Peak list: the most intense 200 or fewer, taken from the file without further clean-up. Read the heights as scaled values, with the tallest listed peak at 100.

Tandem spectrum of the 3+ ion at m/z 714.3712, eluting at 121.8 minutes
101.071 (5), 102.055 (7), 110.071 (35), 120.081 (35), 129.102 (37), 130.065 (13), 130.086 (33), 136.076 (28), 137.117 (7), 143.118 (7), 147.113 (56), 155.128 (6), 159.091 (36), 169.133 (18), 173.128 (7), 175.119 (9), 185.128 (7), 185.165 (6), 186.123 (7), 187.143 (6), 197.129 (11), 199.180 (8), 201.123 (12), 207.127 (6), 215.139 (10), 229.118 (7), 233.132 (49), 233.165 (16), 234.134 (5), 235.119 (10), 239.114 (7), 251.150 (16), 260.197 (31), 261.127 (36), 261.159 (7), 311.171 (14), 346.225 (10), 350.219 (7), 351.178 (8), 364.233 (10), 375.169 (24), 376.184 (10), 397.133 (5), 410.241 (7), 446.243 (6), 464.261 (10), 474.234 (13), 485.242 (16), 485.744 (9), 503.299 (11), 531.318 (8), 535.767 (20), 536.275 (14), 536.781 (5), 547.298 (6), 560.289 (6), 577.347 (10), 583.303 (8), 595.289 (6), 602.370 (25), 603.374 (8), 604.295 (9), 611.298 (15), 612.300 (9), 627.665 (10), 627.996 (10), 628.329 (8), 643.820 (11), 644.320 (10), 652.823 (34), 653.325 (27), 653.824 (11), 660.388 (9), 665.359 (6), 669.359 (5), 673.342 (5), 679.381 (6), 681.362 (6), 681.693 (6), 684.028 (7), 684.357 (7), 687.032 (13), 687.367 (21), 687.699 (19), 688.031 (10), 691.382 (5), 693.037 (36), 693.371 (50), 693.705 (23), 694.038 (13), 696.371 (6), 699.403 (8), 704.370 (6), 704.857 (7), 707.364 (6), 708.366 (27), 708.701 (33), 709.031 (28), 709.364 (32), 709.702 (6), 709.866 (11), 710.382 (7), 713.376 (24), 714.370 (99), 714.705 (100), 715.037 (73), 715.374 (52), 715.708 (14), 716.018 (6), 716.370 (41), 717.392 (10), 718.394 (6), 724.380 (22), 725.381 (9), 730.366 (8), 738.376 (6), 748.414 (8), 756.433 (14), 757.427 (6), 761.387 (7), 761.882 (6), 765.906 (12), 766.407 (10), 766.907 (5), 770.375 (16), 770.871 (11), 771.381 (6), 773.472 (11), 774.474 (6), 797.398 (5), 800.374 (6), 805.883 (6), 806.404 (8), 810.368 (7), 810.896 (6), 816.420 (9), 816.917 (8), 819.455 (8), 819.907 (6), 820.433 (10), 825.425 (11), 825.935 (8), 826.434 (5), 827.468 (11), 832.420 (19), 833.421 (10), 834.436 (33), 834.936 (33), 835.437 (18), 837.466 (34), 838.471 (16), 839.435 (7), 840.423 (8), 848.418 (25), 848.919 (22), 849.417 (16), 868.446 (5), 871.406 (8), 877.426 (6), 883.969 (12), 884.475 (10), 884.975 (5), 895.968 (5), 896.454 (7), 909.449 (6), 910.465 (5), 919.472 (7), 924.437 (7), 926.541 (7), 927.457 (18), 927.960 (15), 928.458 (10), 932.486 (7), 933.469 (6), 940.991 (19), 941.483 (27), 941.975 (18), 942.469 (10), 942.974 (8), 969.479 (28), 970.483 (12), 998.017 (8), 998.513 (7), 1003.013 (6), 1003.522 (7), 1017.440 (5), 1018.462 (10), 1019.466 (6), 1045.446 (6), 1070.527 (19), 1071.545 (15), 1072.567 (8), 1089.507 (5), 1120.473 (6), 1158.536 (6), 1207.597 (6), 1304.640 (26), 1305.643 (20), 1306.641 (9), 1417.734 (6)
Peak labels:
147.113 → y1 +K
260.197 → y2 +L
503.299 → y4 +GW
602.370 → y5 +V
717.392 → y6 +D
832.420 → y7 +D
969.479 → y8 +H
485.242 → y8++
1070.527 → y9 +T
535.767 → y9++
604.295 → y10++ +H
1304.640 → y11 +P
652.823 → y11++
1417.734 → y12 +L
765.906 → y13++ +L
834.436 → y14++ +H
883.969 → y15++ +V
940.991 → y16++ +N
627.665 → y16+++
665.359 → y17+++ +L
261.127 → b2 +M[+15.9949]L
375.169 → b3 +N
474.234 → b4 +V
611.298 → b5 +H
724.380 → b6 +L
837.466 → b7 +L
770.375 → b13++
819.907 → b14++ +V
848.418 → b15++ +G
129.102 → y1-H2O
130.086 → y1-NH3
595.289 → y10-H2O++
643.820 → y11-H2O++
825.425 → y14-H2O++
932.486 → y16-NH3++
197.129 → b2-CH4SO
311.171 → b3-CH4SO
410.241 → b4-CH4SO
547.298 → b5-CH4SO
773.472 → b7-CH4SO
819.455 → b7-H2O
820.433 → b7-NH3
810.896 → b14-H2O++
233.132 → a2
446.243 → a4
583.303 → a5
693.037 → precursor-CH4SO+++
708.366 → precursor-H2O+++
714.370 → precursor+++
235.119 → int(PH)
239.114 → int(HT)
251.150 → int(HL)
350.219 → int(VHL)
351.178 → int(NVH)
364.233 → int(HLL)
464.261 → int(LNVH)
110.071 → imm. H
159.091 → imm. W
234.134 → a2 isotope
485.744 → y8++ isotope
603.374 → y5 isotope
612.300 → b5 isotope
627.996 → y16+++ isotope
628.329 → y16+++ 2nd isotope
644.320 → y11-H2O++ isotope
653.325 → y11++ isotope
653.824 → y11++ 2nd isotope
693.371 → precursor-CH4SO+++ isotope
693.705 → precursor-CH4SO+++ 2nd isotope
694.038 → precursor-CH4SO+++ 3rd isotope
708.701 → precursor-H2O+++ isotope
709.031 → precursor-H2O+++ 2nd isotope
709.364 → precursor-H2O+++ 3rd isotope
714.705 → precursor+++ isotope
715.037 → precursor+++ 2nd isotope
715.374 → precursor+++ 3rd isotope
718.394 → y6 isotope
725.381 → b6 isotope
766.407 → y13++ isotope
766.907 → y13++ 2nd isotope
770.871 → b13++ isotope
774.474 → b7-CH4SO isotope
833.421 → y7 isotope
834.936 → y14++ isotope
835.437 → y14++ 2nd isotope
838.471 → b7 isotope
848.919 → b15++ isotope
849.417 → b15++ 2nd isotope
884.475 → y15++ isotope
884.975 → y15++ 2nd isotope
970.483 → y8 isotope
1305.643 → y11 isotope
1306.641 → y11 2nd isotope
ID: M[+15.9949]LNVHLLPHTHDDVGWLK 0.99
Modifications: oxidation on M1
Formula: C97H149N27O26S
Calculated monoisotopic mass: 2140.0888 Da
Error: +1.4 ppm
Intensity explained: 65%
Bond coverage: 17 of 17
Source protein: Lysosomal alpha-mannosidase (MAN2B1, O00754)
Observed mass: 2140.092 Da
Residues whose order the peaks leave open: none

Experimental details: The sample was sourced from Homo sapiens. Recorded for this sample: material: FFPE prostate tissue; extract: whole cell protein extract; method: super-SILAC spike-in, SAX fractionation, Q Exactive. Spectra were acquired by HCD fragmentation.